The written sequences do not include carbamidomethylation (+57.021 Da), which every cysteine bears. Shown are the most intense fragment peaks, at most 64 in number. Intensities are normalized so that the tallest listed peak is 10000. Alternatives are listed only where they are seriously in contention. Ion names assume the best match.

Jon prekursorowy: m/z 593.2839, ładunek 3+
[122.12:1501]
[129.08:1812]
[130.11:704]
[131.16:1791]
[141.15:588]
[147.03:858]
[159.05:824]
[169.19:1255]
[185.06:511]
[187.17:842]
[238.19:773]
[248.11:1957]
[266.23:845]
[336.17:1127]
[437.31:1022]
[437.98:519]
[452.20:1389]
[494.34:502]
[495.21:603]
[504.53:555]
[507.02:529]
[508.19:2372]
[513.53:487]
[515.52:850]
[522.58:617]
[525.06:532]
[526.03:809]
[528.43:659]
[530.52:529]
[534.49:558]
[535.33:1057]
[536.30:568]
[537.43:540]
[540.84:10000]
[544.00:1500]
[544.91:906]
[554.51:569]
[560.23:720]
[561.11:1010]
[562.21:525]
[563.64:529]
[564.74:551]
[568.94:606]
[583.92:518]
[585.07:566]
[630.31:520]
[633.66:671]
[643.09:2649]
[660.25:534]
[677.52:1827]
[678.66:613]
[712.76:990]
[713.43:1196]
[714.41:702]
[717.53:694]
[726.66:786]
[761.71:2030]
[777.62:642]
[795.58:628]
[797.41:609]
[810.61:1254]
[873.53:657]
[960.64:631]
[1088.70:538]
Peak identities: 147.03 = y1 | 248.11 = y2 | 873.53 = y8 | 437.31 = y8(2+) | 960.64 = y9 | 1088.70 = y10 | 643.09 = y12(2+) | 810.61 = y15(2+) | 540.84 = y15(3+) | 159.05 = b2 | 129.08 = y1-H2O | 560.23 = y5-NH3 | 677.52 = y13-H3PO4(2+) | 712.76 = y14-H3PO4(2+) | 131.16 = a2 | 508.19 = y15-H3PO4(3+) or y14(3+) | 761.71 = y14(2+) or y15-H3PO4(2+)
Assignment: SAPAS(ph)PVQSPAKEAETK
Est. probability: 95%
PTMs: phosphorylation on S5
Elemental formula: C72H121N20O30P
Calculated monoisotopic mass: 1776.8295 Da
Precursor error: +0.2 ppm
From protein: Beta-adducin (ADD2, P35612)
Residues: 596-612
Organism: Homo sapiens
Measured neutral mass: 1776.830 Da

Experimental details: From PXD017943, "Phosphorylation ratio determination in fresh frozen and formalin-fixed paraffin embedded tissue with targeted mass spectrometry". The sample originates from Homo sapiens. Recorded for this sample: material: formalin-fixed paraffin-embedded brain tissue; clinical group: normal brain. Measurements were performed with Orbitrap Fusion Lumos as the instrument. MS2 resolution: low (0.5 m/z tolerance).